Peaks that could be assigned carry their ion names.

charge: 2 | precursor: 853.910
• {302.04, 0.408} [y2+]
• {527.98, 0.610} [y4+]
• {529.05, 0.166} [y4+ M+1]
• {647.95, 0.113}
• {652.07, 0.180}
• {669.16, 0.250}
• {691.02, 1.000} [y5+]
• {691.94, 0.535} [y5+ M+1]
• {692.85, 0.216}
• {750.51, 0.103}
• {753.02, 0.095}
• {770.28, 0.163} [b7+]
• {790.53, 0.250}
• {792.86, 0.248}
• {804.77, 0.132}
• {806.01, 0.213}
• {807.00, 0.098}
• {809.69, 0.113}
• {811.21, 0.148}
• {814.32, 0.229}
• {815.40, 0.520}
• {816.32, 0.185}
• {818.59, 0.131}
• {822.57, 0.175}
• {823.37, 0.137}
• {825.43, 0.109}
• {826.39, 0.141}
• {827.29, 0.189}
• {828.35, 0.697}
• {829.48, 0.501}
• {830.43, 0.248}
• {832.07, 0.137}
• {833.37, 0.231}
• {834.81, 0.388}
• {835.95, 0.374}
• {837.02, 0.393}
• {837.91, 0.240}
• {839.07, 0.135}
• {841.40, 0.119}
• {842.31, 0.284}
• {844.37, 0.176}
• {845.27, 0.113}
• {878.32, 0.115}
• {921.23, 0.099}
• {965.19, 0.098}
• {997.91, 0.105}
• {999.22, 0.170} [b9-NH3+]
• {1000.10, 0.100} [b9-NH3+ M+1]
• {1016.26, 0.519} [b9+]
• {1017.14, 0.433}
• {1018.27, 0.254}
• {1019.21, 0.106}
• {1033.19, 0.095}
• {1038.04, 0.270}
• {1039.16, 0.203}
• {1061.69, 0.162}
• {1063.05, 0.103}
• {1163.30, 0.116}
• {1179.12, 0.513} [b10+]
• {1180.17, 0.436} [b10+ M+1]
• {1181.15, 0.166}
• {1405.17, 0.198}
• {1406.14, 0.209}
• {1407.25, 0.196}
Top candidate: LNNIEVSM[Oxidation]VYPEPW (very weak, 25%)
Precursor neutral mass: 1705.805 Da

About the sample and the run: Protease for the digest: trypsin. Fragmentation: CID. Fragment masses are of low resolution, good to about 0.5 m/z.